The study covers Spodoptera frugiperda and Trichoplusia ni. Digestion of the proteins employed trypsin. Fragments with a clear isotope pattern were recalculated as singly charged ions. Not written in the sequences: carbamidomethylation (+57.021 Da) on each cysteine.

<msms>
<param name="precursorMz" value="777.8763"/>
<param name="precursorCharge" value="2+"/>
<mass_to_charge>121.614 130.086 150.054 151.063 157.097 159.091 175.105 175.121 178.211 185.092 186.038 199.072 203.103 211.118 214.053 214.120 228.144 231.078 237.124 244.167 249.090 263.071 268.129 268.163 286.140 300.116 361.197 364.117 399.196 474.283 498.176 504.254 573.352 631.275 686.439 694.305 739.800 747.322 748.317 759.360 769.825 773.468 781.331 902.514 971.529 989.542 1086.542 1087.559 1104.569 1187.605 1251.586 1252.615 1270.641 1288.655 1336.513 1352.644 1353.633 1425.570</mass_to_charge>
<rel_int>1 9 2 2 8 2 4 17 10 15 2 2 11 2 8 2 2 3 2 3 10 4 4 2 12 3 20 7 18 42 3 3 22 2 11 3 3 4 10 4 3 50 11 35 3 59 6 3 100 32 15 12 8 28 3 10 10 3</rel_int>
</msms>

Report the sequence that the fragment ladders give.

Precursor at m/z 777.8763 and 2+, hence neutral mass 1553.738 Da.

From a start of water plus a proton (19.018), the y ions read from the C-terminal end:
y1 175.121: +156.103 = R
y2 361.197: +186.076 = W
y3 474.283: +113.086 = L/I
y4 573.352: +99.069 = V
y5 686.439: +113.087 = L/I
y6 773.468: +87.029 = S
y7 902.514: +129.046 = E
y8 989.542: +87.028 = S
y9 1104.569: +115.027 = D
y10 1251.586: +147.017 = M(+15.99)
y11 1352.644: +101.058 = T
Last y ion to MH+: 202.10 = a mass that would fit T + T

Reading, N- to C-terminus: [202.10]TM(+15.99)DSESLVLWR (unresolved stretches are given as masses). I and L are not distinguished.

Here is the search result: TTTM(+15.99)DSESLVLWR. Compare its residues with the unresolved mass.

- TT: calculated 202.095, observed 202.10
Peptide mass: 1553.740 Da (calculated).

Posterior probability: 99%
Labelled peaks: 159.091 = W immonium, 175.105 = a2, 175.121 = y1, 185.092 = b2-18, 203.103 = b2, 231.078 = internal TM(+15.99)-18, 249.090 = internal TM(+15.99), 263.071 = internal M(+15.99)D, 286.140 = b3-18, 361.197 = y2, 364.117 = internal TM(+15.99)D, 474.283 = y3, 573.352 = y4, 686.439 = y5, 773.468 = y6, 902.514 = y7, 971.529 = y8-18, 989.542 = y8, 1086.542 = y9-18, 1087.559 = y9-17, 1104.569 = y9, 1187.605 = y10-64, 1251.586 = y10, 1288.655 = y11-64, 1352.644 = y11